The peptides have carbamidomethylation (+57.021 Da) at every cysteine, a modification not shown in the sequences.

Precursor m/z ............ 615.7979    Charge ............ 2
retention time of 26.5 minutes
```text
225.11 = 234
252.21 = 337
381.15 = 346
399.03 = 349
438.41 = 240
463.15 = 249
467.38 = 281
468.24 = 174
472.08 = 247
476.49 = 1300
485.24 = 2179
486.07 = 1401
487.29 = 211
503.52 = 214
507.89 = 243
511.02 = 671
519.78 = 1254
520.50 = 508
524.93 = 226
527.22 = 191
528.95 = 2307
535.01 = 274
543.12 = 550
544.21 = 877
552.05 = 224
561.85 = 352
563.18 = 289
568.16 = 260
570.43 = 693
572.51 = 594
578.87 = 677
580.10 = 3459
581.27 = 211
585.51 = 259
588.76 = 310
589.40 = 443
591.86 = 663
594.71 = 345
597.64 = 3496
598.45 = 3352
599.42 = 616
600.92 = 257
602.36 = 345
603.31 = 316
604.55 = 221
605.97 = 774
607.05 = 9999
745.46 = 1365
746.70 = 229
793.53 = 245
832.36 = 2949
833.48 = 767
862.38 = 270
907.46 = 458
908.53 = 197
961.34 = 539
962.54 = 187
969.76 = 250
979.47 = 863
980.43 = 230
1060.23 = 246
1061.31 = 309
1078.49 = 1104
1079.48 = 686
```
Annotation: y2 252.21; b4-H2O 381.15; y4 438.41; y8-H2O++ 476.49; y8++ 485.24; y9-H2O++ 519.78; y9++ 528.95; precursor-H2O++ 607.05; y6 745.46; y7 832.36; y7 iso1 833.48; b8-H2O 862.38; b9-H2O 961.34; b9 979.47; b9 iso1 980.43; b10 1078.49; b10 iso1 1079.48
Best match: SSSHSFCSVVK[+6.0201], 99%
Theoretical neutral mass: 1229.5806 Da | Error: +0.5 ppm | Explained intensity: 50% | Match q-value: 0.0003 | Taxon: Mus musculus | Measured neutral mass: 1229.581 Da | Residues whose order the peaks leave open: F6-C7, S8-V9

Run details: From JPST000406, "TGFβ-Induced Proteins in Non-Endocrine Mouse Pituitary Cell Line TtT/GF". Organism: Mus musculus. The digestion used trypsin. For these measurements the instrument was LTQ Orbitrap. Low-resolution MS/MS; allow 0.5 m/z on fragment masses.